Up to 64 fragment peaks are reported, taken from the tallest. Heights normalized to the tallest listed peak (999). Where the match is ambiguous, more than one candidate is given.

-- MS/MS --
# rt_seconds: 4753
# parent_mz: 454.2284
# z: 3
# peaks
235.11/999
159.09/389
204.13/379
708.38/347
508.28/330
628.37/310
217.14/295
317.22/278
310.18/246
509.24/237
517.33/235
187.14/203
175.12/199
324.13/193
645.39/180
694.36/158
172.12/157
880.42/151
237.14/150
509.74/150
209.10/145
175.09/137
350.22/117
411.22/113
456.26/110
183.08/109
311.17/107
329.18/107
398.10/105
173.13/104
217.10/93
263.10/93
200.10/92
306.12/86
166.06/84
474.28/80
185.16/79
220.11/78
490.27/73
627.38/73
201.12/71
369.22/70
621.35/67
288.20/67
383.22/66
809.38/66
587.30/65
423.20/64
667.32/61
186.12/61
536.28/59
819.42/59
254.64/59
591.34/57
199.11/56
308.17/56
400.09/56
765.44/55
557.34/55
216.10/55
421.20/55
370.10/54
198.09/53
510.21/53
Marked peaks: y2 at 310.18, y3 at 411.22, y4 at 508.28, y4++ at 254.64, y5 at 694.36, y6 at 809.38, y7 at 880.42, b6 at 667.32, y4-H2O at 490.27, a2 at 217.14, internal VHA at 308.17, internal HAD at 324.13, internal LVH at 350.22, internal VHAD at 423.20, internal HADW at 510.21, immonium W at 159.09
Plausible peptides:
1. MLVHADWPTYK	99%
Mods: none
Elemental formula: C64H93N15O16S
Calculated monoisotopic mass: 1359.6645 Da
Mass error: -0.9 ppm
Intensity explained: 27%
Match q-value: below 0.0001
Source protein: Valine--tRNA ligase (valS, Q5LP30)
Location: 844-854
Species: Ruegeria pomeroyi
Stretches of unproven order: M1-H4, Y10-K11

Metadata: Species in the dataset: Alteromonas macleodii and Ruegeria pomeroyi DSS-3. Recorded for this sample: strain: DSS-3; material: cells; medium: glucose + acetate. Digestion: trypsin. The instrument was Orbitrap Fusion.